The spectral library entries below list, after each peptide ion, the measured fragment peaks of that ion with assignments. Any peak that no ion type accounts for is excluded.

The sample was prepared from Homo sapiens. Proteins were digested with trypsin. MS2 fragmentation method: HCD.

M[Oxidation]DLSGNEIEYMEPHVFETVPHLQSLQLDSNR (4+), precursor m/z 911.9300
110.072 8 imm(H)
136.077 8 imm(Y)
175.120 8 y_1
199.073 10 b_2-CH4SO
201.125 18 internal-LS
207.126 12 internal-PH-CO
235.121 41 internal-PH
244.094 11 internal-NE
259.106 7 internal-SGN
263.072 70 b_2
301.117 15 internal-GNE
312.158 16 b_3-CH4SO
334.191 7 internal-PHV
357.180 7 internal-NEI
358.145 7 b_3-H2O
376.158 64 b_3
376.200 42 y_3
388.149 23 internal-SGNE
445.177 8 b_4-H2O
456.212 11 b_5-CH4SO
463.186 12 b_4
491.224 12 y_4
604.310 13 y_5
655.851 8 y_11²⁺
704.376 100 y_12²⁺
707.376 9 y_18³⁺
732.370 18 y_6
739.725 36 y_19³⁺
763.294 7 b_7
804.439 12 y_14²⁺
845.456 16 y_7
880.784 12 y_22³⁺
907.694 10 prec-NH3⁴⁺
907.947 13 prec-NH3⁴⁺ M+1
923.786 24 y_23³⁺
932.487 38 y_8
942.491 36 y_16²⁺
961.487 17 y_24³⁺
992.029 13 y_17²⁺
1042.522 10 y_26³⁺
1043.514 13 y_9-NH3
1060.549 56 y_9
1090.531 24 b_28³⁺
1100.578 8 y_19-NH3²⁺
1109.083 74 y_19²⁺
1165.096 10 y_20-NH3²⁺
1173.625 46 y_10
1239.133 13 y_21²⁺
1310.695 10 y_11
1320.661 17 y_22²⁺
1385.182 21 y_23²⁺
1407.747 67 y_12
P(correct): 90%

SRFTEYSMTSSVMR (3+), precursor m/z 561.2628
102.056 15 imm(E)
104.053 34 imm(M)
112.087 13 imm(R-NH3)
120.081 62 imm(F)
136.076 96 imm(Y)
158.093 6 y_1-NH3
159.113 4 internal-SV-CO
175.119 39 y_1
187.108 4 internal-SV
227.114 6 b_2-NH3
289.133 5 y_2-NH3
306.159 5 y_2
405.229 5 y_3
427.194 4 b_7-H2O²⁺
436.201 5 b_7²⁺
492.260 46 b_4
579.292 66 y_5
593.304 6 a_5
621.299 64 b_5
680.340 100 y_6
756.368 13 a_6
784.363 30 b_6
793.371 6 y_7-H2O
811.380 27 y_7
843.399 17 a_7
853.383 33 b_7-H2O
871.395 54 b_7
880.403 14 y_8-H2O
898.411 14 y_8
974.440 15 a_8
1002.435 18 b_8
P(correct): 99%

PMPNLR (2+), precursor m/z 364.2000
112.088 1 imm(R-NH3)
158.094 2 y_1-NH3
175.121 21 y_1
201.107 34 a_2
229.102 10 b_2
250.155 7 y_4²⁺
288.205 4 y_2
325.190 3 internal-PNL
385.221 1 y_3-NH3
402.249 1 y_3
482.276 7 y_4-NH3
499.303 100 y_4
630.344 14 y_5
P(correct): 90%

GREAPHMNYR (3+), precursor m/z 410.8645
102.055 2 imm(E)
104.053 6 imm(M)
110.072 68 imm(H)
112.087 2 imm(R-NH3)
136.076 8 imm(Y)
157.108 2 y_1-H2O
158.092 2 y_1-NH3
175.119 20 y_1
197.103 2 b_2-NH3
207.609 5 b_4²⁺
214.130 2 b_2
256.135 15 b_5²⁺
315.177 2 a_3
321.155 3 y_2-NH3
324.663 22 b_6²⁺
338.182 5 y_2
343.173 3 b_3
360.666 6 y_5²⁺
386.215 2 a_4
390.184 1 b_7²⁺
405.189 5 prec-NH3³⁺
409.191 5 y_6²⁺
414.209 39 b_4
435.199 3 y_3-NH3
447.206 7 b_8²⁺
452.225 32 y_3
500.227 2 y_8-H2O²⁺
509.232 2 y_8²⁺
511.262 20 b_5
528.737 2 b_9²⁺
566.238 2 y_4-NH3
583.265 100 y_4
620.326 2 a_6
648.321 8 b_6
720.324 17 y_5
P(correct): 99%